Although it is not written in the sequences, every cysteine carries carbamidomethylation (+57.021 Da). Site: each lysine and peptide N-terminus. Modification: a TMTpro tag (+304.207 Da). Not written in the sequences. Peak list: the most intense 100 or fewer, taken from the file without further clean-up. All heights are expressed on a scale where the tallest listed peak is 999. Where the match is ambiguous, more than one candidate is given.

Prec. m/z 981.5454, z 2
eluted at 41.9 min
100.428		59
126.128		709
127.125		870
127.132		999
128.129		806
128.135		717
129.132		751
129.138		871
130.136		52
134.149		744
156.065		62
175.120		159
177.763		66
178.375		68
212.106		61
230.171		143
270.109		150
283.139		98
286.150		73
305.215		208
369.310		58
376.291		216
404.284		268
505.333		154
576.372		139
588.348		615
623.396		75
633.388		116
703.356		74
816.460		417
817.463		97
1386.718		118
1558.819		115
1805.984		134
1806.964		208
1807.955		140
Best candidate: VTAGPTSLDLDVSVQR [0.90]
Calculated mass: 1961.0754 Da | Precursor mass error: +0.4 ppm | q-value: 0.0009 | Organism: Mus musculus
Matched peaks:
126.128	reporter ion
127.125	reporter ion
127.132	reporter ion
128.129	reporter ion
128.135	reporter ion
129.132	reporter ion
129.138	reporter ion
130.136	reporter ion
134.149	reporter ion
175.120	y(1)
286.150	y(2)-NH3
305.215	intact tag
376.291	a(1)
404.284	b(1)
505.333	b(2)
576.372	b(3)
588.348	y(5)
633.388	b(4)
816.460	y(7)
817.463	y(7) isotope
1386.718	y(13)
1558.819	y(15)

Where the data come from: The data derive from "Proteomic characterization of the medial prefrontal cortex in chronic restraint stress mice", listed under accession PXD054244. The specimen is from Mus musculus. The sample: material: medial prefrontal cortex. Peptides were produced with trypsin as the protease. MS instrument: Orbitrap Fusion Lumos.